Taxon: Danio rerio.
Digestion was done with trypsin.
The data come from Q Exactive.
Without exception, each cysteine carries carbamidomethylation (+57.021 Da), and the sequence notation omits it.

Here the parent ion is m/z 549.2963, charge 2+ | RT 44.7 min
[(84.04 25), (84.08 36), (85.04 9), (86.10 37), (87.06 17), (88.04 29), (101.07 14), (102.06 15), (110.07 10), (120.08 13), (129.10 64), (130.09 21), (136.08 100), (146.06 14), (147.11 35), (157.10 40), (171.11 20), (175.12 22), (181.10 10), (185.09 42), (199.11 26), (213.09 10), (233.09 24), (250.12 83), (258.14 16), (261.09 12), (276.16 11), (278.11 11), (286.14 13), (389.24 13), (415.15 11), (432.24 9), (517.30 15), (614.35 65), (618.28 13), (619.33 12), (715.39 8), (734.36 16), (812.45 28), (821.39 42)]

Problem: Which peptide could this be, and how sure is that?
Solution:
- SPTPTPPSSVK, 99%

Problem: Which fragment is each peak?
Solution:
- 614.35: y(6)
- 129.10: y(1)-H2O
- 185.09: b(2)
- 157.10: a(2)
- 84.08: imm(K-NH3)
- 147.11: y(1)
- 812.45: y(8)
- 130.09: y(1)-NH3
- 258.14: a(3)
- 517.30: y(5)
- 286.14: b(3)
- 715.39: y(7)

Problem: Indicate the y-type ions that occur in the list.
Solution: y1, y5, y6, y7 and y8.